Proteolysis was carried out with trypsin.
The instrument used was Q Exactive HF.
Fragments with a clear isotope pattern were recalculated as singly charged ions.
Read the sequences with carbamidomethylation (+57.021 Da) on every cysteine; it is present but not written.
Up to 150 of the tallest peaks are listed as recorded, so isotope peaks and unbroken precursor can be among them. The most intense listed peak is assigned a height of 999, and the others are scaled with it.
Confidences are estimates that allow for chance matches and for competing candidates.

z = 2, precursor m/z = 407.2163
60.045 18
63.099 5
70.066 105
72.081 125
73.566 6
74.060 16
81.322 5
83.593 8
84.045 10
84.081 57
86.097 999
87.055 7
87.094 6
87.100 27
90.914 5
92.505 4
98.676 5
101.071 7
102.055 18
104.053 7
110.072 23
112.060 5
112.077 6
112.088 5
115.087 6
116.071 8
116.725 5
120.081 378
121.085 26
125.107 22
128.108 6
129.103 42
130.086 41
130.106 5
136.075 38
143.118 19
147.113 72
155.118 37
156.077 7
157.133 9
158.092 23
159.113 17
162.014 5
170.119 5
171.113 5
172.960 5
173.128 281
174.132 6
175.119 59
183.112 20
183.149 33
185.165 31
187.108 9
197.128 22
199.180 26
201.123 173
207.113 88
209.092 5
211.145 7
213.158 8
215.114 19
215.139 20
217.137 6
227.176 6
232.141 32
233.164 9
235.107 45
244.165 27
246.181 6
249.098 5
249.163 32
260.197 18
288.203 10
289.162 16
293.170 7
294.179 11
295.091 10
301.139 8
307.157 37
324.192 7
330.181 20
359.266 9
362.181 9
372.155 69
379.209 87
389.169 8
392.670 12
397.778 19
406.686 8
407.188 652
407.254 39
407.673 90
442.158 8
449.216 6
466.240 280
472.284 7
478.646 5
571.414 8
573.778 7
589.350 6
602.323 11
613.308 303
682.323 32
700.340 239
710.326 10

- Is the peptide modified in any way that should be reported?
  None.

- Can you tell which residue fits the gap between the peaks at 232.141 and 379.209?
  For a gap of 147.068, the match is phenylalanine (F), with residue mass 147.068.

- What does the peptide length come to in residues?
  Its length is 7 residues.

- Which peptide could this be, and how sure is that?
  {"LSFSFGR": 0.99}

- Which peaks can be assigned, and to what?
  {"60.045": "imm S", "86.097": "imm L/I", "87.100": "imm L/I M+1", "112.088": "imm R-NH3", "120.081": "imm F", "121.085": "imm F M+1", "158.092": "y1-NH3", "173.128": "a2", "174.132": "a2 M+1", "175.119": "y1", "183.112": "b2-H2O", "201.123": "b2", "207.113": "int(SF-CO)", "215.114": "y2-NH3", "232.141": "y2", "235.107": "int(SF)", "307.157": "y5²⁺", "330.181": "b3-H2O", "362.181": "y3-NH3", "379.209": "y3", "449.216": "y4-NH3", "466.240": "y4", "613.308": "y5", "700.340": "y6"}

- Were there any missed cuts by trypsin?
  No missed sites.

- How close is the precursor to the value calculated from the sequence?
  Error -0.1 ppm vs. calculated m/z 407.2163.